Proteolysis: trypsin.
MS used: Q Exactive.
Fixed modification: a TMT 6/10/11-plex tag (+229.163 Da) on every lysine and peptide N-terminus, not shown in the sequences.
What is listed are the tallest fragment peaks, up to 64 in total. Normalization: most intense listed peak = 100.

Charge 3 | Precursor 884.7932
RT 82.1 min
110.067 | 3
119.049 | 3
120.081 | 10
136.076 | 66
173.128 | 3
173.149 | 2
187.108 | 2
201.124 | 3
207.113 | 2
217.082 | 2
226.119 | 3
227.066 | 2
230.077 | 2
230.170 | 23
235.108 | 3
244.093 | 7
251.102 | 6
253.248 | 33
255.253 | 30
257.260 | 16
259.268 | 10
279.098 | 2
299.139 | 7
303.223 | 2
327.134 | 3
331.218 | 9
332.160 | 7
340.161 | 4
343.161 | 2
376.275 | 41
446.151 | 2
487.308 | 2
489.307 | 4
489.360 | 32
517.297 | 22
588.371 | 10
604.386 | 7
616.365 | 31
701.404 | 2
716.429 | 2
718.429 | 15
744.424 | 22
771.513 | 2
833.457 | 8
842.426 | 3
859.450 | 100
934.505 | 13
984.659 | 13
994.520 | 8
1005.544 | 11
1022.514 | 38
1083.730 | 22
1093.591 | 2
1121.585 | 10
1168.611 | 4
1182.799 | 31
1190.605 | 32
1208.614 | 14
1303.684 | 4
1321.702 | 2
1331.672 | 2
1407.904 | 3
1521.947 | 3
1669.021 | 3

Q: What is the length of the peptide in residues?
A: 18 amino acid residues.

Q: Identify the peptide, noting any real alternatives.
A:
1) TWVQDYVSLYYATDNDIK	confident

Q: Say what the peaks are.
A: 859.450: b5, 136.076: immonium Y, 376.275: y1, 1022.514: b6, 489.360: y2, 1190.605: b8-18, 616.365: b3, 230.170: cleaved tag, 517.297: b2, 744.424: b4, 718.429: y4, 1208.614: b8, 934.505: y6, 1005.544: y7, 1121.585: b7, 588.371: a3, 331.218: b1, 833.457: y5, 994.520: a6, 604.386: y3, 244.093: QD internal, 299.139: YY-28 internal, 251.102: DY-28 internal, 1168.611: y8, 1303.684: b9-18, 489.307: a2, 842.426: b5-17, 327.134: YY internal, 235.108: YA internal, 173.128: SL-28 internal, 201.124: SL internal, 279.098: DY internal, 207.113: YA-28 internal, 716.429: a4, 230.077: DN internal, 187.108: VS internal, 303.223: a1, 446.151: TDND internal, 343.161: VQD internal, 1331.672: y9, 1321.702: b9, 1093.591: a7, 217.082: TD internal, 701.404: y4-17

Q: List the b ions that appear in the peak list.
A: b1, b2, b3, b4, b5, b6, b7, b8 and b9.

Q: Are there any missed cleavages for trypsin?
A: None present.